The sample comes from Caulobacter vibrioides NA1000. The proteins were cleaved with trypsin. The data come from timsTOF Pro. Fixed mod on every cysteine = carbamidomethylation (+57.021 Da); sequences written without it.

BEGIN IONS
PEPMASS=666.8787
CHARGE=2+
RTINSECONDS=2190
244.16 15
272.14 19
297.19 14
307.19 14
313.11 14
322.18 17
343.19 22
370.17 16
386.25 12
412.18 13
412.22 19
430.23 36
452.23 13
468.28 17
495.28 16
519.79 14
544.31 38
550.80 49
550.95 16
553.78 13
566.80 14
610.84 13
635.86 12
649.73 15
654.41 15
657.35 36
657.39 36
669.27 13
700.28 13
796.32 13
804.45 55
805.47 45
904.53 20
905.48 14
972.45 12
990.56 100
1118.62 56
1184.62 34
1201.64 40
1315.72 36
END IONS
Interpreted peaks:
244.16 → y2
544.31 → y5
657.39 → y6
804.45 → y7
990.56 → y9
1118.62 → y10
343.19 → b3
430.23 → b4
550.80 → y10-H2O^2
1201.64 → y11-H2O
412.22 → b4-H2O
Matches:
#1 LTQSVFLNSVPK	99%
PTMs: none | Molecular formula: C61H101N15O18 | Calculated monoisotopic mass: 1331.7449 Da | Precursor mass error: -1.5 ppm | Explained intensity: 48% | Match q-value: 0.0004 | Protein: Sulfotransferase family protein (CCNA_01156, A0A0H3C5R1) | Residues the ladder does not order: L1-T2, N8-V10, P11-K12